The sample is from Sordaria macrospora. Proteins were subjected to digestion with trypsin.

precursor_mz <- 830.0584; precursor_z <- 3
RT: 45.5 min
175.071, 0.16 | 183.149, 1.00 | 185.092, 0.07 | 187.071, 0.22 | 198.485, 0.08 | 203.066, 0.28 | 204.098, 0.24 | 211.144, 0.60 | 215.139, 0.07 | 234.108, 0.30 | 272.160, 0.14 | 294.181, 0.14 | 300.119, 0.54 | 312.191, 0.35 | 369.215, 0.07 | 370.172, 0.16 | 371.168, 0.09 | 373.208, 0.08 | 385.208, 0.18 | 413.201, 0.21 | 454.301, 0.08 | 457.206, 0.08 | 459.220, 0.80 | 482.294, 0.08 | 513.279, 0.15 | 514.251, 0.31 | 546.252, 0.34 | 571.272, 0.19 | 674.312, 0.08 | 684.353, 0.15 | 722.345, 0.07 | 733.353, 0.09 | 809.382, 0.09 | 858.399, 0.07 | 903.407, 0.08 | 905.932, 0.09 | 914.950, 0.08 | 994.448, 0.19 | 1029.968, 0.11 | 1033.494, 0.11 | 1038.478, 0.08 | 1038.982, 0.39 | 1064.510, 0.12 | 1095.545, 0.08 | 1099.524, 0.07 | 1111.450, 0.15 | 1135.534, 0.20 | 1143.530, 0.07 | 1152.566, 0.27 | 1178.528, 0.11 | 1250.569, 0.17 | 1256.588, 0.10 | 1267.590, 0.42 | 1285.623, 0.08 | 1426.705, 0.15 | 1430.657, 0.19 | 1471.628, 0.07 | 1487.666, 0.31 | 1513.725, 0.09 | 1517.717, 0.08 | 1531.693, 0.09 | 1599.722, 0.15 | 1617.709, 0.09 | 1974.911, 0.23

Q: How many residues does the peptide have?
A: Peptide length = 25 residues.

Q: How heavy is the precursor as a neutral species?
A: Subtract 1.00728 from the m/z and multiply the result by 3: 2487.153 Da.

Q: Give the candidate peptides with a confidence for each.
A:
1. SDPLTGLTSEGYN(deam)GKGHVQSPSANA (prob. 0.98)

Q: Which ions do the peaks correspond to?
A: 175.071 a2; 183.149 internal PL-CO; 185.092 internal SP; 187.071 y2-NH3; 203.066 b2; 204.098 y2; 211.144 internal PL; 215.139 internal LT; 272.160 internal LTG; 294.181 internal PLT-H2O; 300.119 b3; 312.191 internal PLT; 369.215 internal PLTG; 370.172 internal PSAN; 373.208 internal TGLT; 385.208 a4; 413.201 b4; 459.220 y5; 482.294 internal PLTGL; 514.251 b5; 546.252 y6; 571.272 b6; 674.312 y7; 684.353 b7; 858.399 b17++; 1029.968 y21-NH3++; 1038.478 y21++; 1095.545 y11; 1135.534 y12-NH3; 1152.566 y12; 1250.569 y13-NH3; 1267.590 y13; 1430.657 y14; 1487.666 y15; 1599.722 y16-NH3; 1974.911 y20

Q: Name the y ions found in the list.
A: y2, y5, y6, y7, y11, y12, y13, y14, y15, y20 and y21.